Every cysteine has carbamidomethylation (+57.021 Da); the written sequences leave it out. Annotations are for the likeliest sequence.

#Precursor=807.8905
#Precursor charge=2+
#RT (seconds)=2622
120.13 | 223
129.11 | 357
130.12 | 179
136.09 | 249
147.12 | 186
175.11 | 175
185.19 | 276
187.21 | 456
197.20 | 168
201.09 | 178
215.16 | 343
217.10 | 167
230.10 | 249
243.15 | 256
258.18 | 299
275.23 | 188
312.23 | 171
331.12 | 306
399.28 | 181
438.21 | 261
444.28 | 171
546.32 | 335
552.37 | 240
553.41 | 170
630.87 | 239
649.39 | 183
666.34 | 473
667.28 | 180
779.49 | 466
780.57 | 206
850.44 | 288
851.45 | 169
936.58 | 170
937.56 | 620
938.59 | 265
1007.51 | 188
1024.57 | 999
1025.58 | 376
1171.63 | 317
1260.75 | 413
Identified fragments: y1 (147.12); y2 (275.23); y3 (438.21); y4 (552.37); y5 (666.34); y6 (779.49); y7 (850.44); y8 (937.56); y9 (1024.57); y10 (1171.63); b2 (215.16); b4 (444.28); y1-H2O (129.11); y2-NH3 (258.18); y5-NH3 (649.39); y9-NH3 (1007.51); b2-H2O (197.20); b3-H2O (312.23); a2 (187.21); immonium F (120.13); immonium Y (136.09); y5 13C (667.28); y6 13C (780.57); y7 13C (851.45); y8 13C (938.59); y9 13C (1025.58)
Rank 1: LTDNFSSALNNYQK
Assignment confidence: secure
Calculated monoisotopic mass: 1613.7686 Da
Intensity explained: 71%
Protein: t-SNARE coiled-coil homology domain-containing protein (A0A913XEF1)
Position in protein: 99-112
Species: Exaiptasia diaphana

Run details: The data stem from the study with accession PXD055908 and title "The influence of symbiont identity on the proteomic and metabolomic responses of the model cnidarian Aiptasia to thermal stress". Species: Exaiptasia diaphana. Experimental condition: material: host tissue fraction (symbionts removed). Peptides were produced with trypsin as the protease. These are HCD spectra acquired on Orbitrap Fusion Lumos. Fragment tolerance: 0.5 m/z.